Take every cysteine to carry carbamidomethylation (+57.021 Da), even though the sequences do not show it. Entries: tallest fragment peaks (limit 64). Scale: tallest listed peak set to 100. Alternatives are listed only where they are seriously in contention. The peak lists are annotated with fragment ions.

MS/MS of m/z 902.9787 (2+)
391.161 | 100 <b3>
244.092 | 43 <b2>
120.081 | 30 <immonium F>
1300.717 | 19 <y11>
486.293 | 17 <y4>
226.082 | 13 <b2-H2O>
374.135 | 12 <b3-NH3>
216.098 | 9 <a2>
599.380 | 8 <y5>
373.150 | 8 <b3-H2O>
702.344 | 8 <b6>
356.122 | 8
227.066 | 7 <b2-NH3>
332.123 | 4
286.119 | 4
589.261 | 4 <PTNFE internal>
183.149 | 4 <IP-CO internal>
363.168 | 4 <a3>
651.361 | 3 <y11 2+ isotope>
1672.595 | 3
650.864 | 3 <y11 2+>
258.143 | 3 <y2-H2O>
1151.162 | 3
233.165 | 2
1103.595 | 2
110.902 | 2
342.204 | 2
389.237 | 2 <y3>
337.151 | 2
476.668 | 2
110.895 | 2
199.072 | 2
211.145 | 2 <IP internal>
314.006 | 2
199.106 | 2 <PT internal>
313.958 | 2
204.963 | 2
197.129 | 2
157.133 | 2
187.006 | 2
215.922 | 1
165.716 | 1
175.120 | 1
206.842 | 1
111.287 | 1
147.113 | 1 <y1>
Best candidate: NEFIPTNFEILPLEK with an M+1 precursor
Estimated probability: 90%
Other contenders: none
Chemical formula: C85H130N18O25; Theoretical neutral mass: 1802.9455 Da; Share of listed intensity explained: 84%; From protein: Insulin-degrading enzyme (IDE, P14735); Position in protein: 528-542; Order not shown by the fragments: N1-E2, P5-T6, N7-I10, L13-E14

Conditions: Source species: Homo sapiens. Proteolysis was carried out with trypsin. Fragmentation method: HCD.